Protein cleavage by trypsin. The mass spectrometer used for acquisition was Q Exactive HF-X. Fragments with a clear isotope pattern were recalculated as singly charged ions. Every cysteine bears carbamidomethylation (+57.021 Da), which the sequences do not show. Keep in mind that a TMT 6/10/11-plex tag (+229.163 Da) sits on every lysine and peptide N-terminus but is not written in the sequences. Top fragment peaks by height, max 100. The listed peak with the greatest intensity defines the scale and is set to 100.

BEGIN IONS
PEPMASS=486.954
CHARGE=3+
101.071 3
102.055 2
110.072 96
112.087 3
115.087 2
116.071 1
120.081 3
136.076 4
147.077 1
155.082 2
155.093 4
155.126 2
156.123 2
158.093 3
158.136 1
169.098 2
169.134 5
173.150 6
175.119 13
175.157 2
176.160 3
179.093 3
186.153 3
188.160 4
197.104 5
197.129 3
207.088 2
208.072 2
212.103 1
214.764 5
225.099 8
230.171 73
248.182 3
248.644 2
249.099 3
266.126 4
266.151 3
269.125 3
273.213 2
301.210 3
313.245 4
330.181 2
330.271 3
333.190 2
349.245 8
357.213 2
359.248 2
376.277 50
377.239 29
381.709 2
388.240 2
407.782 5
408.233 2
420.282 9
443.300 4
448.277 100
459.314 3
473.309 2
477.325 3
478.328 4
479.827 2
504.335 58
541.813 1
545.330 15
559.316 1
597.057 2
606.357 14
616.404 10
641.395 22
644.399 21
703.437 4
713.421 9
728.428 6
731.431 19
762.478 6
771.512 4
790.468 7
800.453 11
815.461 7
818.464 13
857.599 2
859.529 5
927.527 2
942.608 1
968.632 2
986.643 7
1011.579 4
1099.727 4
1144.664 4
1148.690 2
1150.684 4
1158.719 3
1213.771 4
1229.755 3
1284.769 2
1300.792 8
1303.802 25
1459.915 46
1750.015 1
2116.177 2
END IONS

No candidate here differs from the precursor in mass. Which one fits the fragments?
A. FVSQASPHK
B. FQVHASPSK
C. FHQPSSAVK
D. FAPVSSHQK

Answer: D (FAPVSSHQK).

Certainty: 99%
Peak annotations: 101.071: imm Q; 110.072: imm H; 120.081: imm F; 169.098: internal AP; 169.134: internal PV-28; 197.104: internal SH-28; 197.129: internal PV; 207.088: internal SH-18; 225.099: internal SH; 230.171: tag ion; 266.126: internal HQ; 349.245: a1; 359.248: y1-17; 376.277: y1; 377.239: b1; 408.233: y5^2+; 420.282: a2; 448.277: b2; 504.335: y2; 541.813: y8^2+; 545.330: b3; 616.404: a4; 641.395: y3; 644.399: b4; 703.437: a5; 713.421: b5-18; 728.428: y4; 731.431: b5; 790.468: a6; 800.453: b6-18; 815.461: y5; 818.464: b6; 1011.579: y7